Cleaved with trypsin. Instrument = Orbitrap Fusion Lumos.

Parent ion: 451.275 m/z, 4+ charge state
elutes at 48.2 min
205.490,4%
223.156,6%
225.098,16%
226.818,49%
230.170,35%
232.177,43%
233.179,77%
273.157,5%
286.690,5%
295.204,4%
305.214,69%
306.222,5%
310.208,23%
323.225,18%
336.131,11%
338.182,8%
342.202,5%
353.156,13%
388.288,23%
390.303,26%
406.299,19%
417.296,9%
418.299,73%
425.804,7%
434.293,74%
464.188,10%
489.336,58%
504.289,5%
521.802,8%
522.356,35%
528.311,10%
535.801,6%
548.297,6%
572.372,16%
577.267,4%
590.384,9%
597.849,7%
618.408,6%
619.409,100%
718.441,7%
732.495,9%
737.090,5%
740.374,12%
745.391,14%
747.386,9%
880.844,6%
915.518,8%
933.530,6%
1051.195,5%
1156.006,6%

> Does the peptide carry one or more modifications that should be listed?
Yes, it has a TMTpro tag on the N-terminus and a TMTpro tag on K11.

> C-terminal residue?
It is lysine (K).

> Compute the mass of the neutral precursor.
Computed: 1801.071 Da. Method: (m/z − 1.00728) × 4.

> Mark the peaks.
- y2, 522.356
- y3, 619.409
- y3(2+), 310.208
- y4, 732.495
- b1, 418.299
- b2, 489.336
- b3, 590.384
- b4, 718.441
- b6, 933.530
- b7(2+), 535.801
- y1-17, 434.293
- y8-18(2+), 597.849
- b3-18, 572.372
- b6-18, 915.518
- a1, 390.303
- int SH, 225.098
- int SHI, 338.182
- int QSH, 353.156
- cleaved tag, 305.214

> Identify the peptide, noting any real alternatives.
{"(tmtpro)-LATQQSHIPAK(tmtpro)": "99%"}

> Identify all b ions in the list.
b1, b2, b3, b4, b6 and b7.